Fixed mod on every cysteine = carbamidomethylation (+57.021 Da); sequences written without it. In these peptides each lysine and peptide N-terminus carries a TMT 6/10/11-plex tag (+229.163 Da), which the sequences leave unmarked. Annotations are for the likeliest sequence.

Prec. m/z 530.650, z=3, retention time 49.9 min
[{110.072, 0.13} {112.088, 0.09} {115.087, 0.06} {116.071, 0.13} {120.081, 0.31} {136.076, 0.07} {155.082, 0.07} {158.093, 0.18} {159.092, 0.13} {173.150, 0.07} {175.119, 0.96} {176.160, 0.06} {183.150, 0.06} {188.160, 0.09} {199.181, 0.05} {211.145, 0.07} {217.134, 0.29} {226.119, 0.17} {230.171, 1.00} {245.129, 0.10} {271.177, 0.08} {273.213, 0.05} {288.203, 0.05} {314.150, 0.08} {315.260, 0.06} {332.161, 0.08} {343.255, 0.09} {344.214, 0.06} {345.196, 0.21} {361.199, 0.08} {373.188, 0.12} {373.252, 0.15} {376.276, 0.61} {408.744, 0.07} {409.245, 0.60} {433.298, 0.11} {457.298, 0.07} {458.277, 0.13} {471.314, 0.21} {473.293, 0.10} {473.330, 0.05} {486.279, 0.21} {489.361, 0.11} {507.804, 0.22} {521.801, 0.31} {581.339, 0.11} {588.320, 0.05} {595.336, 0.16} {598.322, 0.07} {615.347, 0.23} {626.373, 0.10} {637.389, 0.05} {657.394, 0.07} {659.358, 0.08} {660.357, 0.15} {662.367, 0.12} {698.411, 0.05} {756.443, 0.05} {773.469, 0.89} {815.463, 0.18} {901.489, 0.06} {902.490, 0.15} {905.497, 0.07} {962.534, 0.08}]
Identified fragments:
y1 +R 175.12
y2 +I 288.20
y7 773.47
b1 +D 345.20
b3(2+) +KD 409.25
b5(2+) +PG 486.28
b6(2+) +A 521.80
b7(2+) +F 595.34
y1-NH3 158.09
y2-NH3 271.18
y7-NH3 756.44
int PGA 226.12
int PGAF 373.19
R-NH3 immonium 112.09
F immonium 120.08
intact tag 230.17
Matches: {"DKDPGAFLIR": "90%"}
Mods: only the fixed ones | Share of listed intensity explained: 50% | Backbone bonds with an ion: 7 of 9 | Protein match: Tensin-2 (Tns2, Q8CGB6) | Residues: 1147-1156 | Order taken from the database: K2-D3, P4-G5

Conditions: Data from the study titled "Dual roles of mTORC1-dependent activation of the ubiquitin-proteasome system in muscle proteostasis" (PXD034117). Organism of origin: Mus musculus. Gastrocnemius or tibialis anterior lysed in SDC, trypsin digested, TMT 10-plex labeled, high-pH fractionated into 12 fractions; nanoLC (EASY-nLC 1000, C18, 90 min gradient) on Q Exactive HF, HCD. Sample details: material: skeletal muscle. Peptides were produced with trypsin as the protease. Instrument used: Q Exactive HF.